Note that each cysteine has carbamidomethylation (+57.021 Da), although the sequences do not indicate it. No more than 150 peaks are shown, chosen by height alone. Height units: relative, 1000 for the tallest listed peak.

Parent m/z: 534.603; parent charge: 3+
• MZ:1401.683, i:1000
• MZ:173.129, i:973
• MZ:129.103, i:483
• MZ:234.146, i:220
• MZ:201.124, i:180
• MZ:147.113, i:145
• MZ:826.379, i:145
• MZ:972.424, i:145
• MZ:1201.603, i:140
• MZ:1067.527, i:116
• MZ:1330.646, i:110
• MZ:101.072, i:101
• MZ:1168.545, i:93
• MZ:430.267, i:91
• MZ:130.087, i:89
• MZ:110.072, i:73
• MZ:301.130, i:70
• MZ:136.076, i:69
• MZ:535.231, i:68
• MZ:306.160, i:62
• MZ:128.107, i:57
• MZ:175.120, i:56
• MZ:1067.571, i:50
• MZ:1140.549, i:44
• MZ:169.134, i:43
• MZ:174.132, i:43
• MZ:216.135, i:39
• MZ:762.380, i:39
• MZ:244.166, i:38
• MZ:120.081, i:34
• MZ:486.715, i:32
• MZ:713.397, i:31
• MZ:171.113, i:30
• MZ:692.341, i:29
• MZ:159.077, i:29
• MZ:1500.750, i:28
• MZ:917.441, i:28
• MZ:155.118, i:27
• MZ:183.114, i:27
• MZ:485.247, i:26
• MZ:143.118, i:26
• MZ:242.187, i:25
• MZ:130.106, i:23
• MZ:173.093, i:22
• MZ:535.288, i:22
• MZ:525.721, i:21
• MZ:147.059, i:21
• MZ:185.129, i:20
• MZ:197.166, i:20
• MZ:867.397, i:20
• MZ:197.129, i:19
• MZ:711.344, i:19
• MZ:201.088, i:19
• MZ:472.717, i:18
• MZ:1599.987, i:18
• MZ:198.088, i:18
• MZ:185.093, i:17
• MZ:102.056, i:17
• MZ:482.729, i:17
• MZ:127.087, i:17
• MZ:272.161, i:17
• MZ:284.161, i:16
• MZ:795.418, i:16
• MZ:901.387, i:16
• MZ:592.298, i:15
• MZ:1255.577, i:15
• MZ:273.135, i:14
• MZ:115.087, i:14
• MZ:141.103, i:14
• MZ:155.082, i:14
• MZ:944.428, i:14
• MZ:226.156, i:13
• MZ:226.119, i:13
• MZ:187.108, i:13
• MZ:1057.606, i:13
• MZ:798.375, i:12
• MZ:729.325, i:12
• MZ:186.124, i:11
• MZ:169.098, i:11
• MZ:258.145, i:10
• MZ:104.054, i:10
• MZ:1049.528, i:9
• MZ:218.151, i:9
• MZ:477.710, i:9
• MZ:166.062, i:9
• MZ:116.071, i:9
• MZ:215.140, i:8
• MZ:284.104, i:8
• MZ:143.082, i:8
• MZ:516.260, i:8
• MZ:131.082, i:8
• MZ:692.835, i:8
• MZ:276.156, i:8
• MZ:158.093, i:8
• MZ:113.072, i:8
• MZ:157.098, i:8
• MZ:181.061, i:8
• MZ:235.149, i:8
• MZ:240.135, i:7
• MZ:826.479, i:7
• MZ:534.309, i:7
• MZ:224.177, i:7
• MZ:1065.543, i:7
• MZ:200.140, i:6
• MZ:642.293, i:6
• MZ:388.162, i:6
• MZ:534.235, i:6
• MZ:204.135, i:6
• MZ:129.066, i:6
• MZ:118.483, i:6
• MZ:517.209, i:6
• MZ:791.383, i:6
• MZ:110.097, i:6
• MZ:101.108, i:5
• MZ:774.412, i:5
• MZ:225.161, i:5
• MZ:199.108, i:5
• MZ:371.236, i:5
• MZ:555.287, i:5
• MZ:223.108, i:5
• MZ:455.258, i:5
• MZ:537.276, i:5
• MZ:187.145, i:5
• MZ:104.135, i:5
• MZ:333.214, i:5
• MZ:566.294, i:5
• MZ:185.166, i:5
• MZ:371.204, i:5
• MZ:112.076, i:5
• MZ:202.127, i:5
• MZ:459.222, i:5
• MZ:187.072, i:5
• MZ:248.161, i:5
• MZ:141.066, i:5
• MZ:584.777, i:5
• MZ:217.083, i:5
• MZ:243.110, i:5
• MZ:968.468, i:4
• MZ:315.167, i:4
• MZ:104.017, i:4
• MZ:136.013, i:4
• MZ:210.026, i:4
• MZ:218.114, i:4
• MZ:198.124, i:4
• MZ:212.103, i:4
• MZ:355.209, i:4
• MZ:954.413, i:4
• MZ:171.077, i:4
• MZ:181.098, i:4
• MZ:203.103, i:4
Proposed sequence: TVAEQRPE[Methyl]SCPVSK, leaning
Neutral mass: 1600.787 Da
Peak assignments: Q immonium at 101.072; K immonium at 101.108; E immonium at 102.056; y1-H2O at 129.103; y1-NH3 at 130.087; y1-H2O M+1 at 130.106; internal VA-CO at 143.118; y1 at 147.113; internal VS-H2O at 169.098; internal PV-CO at 169.134; internal VA at 171.113; internal AE-CO at 173.093; a2 at 173.129; a2 M+1 at 174.132; b2-H2O at 183.114; internal VS at 187.108; internal PV at 197.129; internal AE at 201.088; b2 at 201.124; b2 M+1 at 202.127; y2-H2O at 216.135; y2 at 234.146; y2 M+1 at 235.149; a3 at 244.166; b3 at 272.161; internal PVS at 284.161; y3 at 333.214; y4 at 430.267; y8++ at 459.222; internal AEQR at 485.247; y9++ at 537.276; y10-H2O++ at 592.298; y12-H2O++ at 692.341; y8 at 917.441; y10 at 1201.603; y11 at 1330.646; y12 at 1401.683; y13 at 1500.750

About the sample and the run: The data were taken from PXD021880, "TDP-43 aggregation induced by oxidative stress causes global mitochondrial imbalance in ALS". The sample was taken from Mus musculus. Enzyme used for proteolysis: trypsin. The spectra were recorded on Q Exactive HF. These are deconvoluted peaks, so an ion of higher charge, the precursor included, can appear at its 1+ m/z.